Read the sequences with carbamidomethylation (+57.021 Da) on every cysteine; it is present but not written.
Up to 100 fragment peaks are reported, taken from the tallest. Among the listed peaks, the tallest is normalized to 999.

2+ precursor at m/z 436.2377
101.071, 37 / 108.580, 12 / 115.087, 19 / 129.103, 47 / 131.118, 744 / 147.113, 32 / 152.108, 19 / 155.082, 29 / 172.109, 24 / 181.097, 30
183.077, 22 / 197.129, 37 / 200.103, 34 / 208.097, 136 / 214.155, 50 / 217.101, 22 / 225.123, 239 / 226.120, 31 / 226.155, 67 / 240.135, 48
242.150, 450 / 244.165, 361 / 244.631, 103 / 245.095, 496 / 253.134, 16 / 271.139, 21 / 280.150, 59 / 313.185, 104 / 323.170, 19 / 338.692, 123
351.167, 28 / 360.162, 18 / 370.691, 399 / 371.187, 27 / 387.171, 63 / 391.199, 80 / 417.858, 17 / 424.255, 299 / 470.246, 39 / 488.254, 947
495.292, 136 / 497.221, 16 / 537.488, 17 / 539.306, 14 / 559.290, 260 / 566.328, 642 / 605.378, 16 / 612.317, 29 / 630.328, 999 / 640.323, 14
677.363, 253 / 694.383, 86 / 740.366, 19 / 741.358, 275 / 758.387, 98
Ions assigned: 147.113 is y1 +K; 244.165 is y2 +P; 391.199 is y3 +M(+15.99); 488.254 is y4 +P; 244.631 is y4(2+); 559.290 is y5 +A; 280.150 is y5(2+); 630.328 is y6 +A; 758.387 is y7 +Q; 242.150 is b2 +LQ; 313.185 is b3 +A; 129.103 is y1-18; 226.155 is y2-18; 424.255 is y4-64; 470.246 is y4-18; 495.292 is y5-64; 566.328 is y6-64; 741.358 is y7-17; 371.187 is y7-17(2+); 225.123 is b2-17; 214.155 is a2; 172.109 is internal-QA-28; 200.103 is internal-QA; 217.101 is internal-PM(+15.99)-28; 240.135 is internal-AAP; 245.095 is internal-PM(+15.99); 271.139 is internal-QAA; 387.171 is internal-AAPM(+15.99); 101.071 is Q immonium
Possible peptides:
  LQAAPM(+15.99)PK (confidence 99%)
Molecular formula: C38H66N10O11S
Theoretical neutral mass: 870.4633 Da
Explained intensity: 74%
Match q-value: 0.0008
Organism: Saccharomyces cerevisiae
Neutral mass: 870.461 Da

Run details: The analysed material came from Saccharomyces cerevisiae. The sample: material: mitochondria. The digestion used trypsin. Acquisition instrument: Orbitrap Exploris 480.